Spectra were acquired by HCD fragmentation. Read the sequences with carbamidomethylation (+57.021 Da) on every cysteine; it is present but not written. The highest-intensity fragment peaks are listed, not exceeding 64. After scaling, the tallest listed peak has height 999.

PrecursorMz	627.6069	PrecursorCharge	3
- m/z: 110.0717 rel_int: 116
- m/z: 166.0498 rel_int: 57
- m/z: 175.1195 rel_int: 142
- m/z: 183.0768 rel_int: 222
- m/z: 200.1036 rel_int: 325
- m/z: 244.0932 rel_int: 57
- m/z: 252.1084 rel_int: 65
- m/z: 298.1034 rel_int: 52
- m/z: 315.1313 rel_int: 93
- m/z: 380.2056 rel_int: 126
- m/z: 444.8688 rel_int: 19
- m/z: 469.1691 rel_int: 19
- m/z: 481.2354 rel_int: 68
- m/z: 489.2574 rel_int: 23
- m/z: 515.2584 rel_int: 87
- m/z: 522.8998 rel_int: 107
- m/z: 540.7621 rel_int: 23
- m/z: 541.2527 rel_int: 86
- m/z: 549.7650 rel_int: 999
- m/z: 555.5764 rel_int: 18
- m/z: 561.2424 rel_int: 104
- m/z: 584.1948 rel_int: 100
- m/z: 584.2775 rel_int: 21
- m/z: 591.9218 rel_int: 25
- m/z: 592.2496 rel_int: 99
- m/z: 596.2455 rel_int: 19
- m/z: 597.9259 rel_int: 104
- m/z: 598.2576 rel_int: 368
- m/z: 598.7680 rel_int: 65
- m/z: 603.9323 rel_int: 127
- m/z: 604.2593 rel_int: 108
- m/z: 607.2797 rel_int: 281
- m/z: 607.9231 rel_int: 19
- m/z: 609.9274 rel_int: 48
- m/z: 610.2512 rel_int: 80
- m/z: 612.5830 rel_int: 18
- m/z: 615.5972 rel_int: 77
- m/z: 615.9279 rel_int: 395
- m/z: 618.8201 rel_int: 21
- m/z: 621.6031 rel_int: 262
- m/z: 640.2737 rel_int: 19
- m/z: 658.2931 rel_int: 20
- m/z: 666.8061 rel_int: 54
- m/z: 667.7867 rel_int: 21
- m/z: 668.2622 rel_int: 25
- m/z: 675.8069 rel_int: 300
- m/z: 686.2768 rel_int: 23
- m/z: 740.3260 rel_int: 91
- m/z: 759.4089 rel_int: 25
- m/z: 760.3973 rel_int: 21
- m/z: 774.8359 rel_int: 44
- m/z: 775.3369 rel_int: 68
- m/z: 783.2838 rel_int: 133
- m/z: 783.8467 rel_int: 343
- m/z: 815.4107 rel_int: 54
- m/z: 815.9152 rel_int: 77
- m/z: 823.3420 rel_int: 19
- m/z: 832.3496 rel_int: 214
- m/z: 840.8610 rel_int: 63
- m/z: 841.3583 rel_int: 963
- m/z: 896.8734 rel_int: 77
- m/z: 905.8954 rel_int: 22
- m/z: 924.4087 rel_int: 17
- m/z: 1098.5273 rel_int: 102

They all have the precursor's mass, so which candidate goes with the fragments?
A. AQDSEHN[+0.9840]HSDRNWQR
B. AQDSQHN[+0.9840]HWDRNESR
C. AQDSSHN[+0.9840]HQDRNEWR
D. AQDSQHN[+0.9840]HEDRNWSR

Option A: AQDSEHN[+0.9840]HSDRNWQR. The matched b and y ions number 16 for A, 6 for B, 7 for C and 6 for D.

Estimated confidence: high, 99%
Annotated peaks: {"110.0717": "imm H", "175.1195": "y(1)", "183.0768": "b(2)-NH3", "200.1036": "b(2)", "244.0932": "int QD", "298.1034": "b(3)-NH3", "315.1313": "b(3)", "380.2056": "y(5) 2+", "469.1691": "int DSEH", "481.2354": "y(7) 2+", "489.2574": "y(3)", "522.8998": "y(12) 3+", "540.7621": "y(8)-H2O 2+", "541.2527": "y(8)-NH3 2+", "549.7650": "y(8) 2+", "561.2424": "y(13) 3+", "598.7680": "y(9)-NH3 2+", "603.9323": "y(14) 3+", "607.2797": "y(9) 2+", "621.6031": "p-H2O 3+", "640.2737": "a(6)", "666.8061": "y(10)-H2O 2+", "668.2622": "b(6)", "675.8069": "y(10) 2+", "740.3260": "y(11) 2+", "759.4089": "y(5)", "774.8359": "y(12)-H2O 2+", "775.3369": "y(12)-NH3 2+", "783.2838": "b(7)", "783.8467": "y(12) 2+", "832.3496": "y(13)-H2O 2+", "841.3583": "y(13) 2+", "896.8734": "y(14)-NH3 2+", "1098.5273": "y(8)"}